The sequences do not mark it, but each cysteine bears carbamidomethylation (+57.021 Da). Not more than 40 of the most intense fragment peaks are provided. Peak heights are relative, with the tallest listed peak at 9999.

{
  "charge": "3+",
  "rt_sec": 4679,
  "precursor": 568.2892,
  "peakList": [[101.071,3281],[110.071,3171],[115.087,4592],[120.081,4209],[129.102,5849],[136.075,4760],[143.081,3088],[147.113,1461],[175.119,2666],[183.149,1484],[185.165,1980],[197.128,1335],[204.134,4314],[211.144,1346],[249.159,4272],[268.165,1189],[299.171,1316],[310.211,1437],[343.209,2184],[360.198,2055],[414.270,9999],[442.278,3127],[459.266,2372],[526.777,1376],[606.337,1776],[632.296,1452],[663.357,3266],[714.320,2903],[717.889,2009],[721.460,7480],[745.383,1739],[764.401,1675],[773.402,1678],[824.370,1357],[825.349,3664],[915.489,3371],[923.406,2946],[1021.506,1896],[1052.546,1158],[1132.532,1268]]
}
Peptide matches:
  IYAMATHGLLSSDAPR 90%
Calculated monoisotopic mass: 1701.8508 Da; Explained intensity: 23%; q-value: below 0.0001; Residues the ladder does not order: I1-T6, G8-L9, S11-D13, A14-P15
Matched peaks: 175.119 y1, 343.209 y3, 632.296 y6, 745.383 y7, 915.489 y9, 1052.546 y10, 526.777 y10++, 249.159 a2, 110.071 imm. H, 136.075 imm. Y
Further peaks fit a co-eluting peptide: KVPVLVGSCTGFVANR [z=3] - 360.198 y3, 459.266 y4, 606.337 y5, 663.357 y6, 764.401 y7

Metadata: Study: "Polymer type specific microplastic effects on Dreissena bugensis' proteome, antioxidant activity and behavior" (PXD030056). The sample was prepared from Dreissena rostriformis bugensis. Sample conditions: material: digestive gland. The protease here was trypsin. For these measurements the instrument was Q Exactive HF-X.